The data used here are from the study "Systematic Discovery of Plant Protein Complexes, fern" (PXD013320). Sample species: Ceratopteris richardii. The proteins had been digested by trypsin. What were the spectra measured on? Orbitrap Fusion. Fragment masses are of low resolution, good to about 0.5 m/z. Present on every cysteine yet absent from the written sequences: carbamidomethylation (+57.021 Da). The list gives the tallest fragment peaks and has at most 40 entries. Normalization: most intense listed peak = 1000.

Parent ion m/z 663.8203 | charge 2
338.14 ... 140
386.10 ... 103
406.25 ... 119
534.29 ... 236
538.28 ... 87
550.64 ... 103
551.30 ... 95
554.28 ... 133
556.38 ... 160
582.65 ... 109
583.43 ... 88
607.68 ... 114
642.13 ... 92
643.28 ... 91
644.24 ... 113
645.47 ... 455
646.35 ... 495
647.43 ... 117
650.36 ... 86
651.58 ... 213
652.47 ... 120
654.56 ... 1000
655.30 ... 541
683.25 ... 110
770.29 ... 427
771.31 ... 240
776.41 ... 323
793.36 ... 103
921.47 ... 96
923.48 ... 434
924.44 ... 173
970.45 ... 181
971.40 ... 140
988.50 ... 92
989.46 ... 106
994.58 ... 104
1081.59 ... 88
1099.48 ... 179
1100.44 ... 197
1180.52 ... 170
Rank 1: SGTSAFLEQMQK
Estimated probability: 0.99
PTMs: none; Elemental formula: C56H91N15O20S; Calculated mass: 1325.6286 Da; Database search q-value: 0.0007; Protein: Endoplasmin homolog (KP509_32G055000, A0A8T2QTH4); Position in protein: 175-186; Organism: Ceratopteris richardii
Peaks accounted for: b5-H2O (386.10) | y3 (406.25) | y4 (534.29) | b6 (551.30) | b7-H2O or y5-NH3 (646.35) | precursor-H2O++ (654.56) | y6 (776.41) | b8 (793.36) | b9 (921.47) | y7 (923.48) | y7 isotope (924.44) | y8 (994.58) | y9 (1081.59) | b11 (1180.52)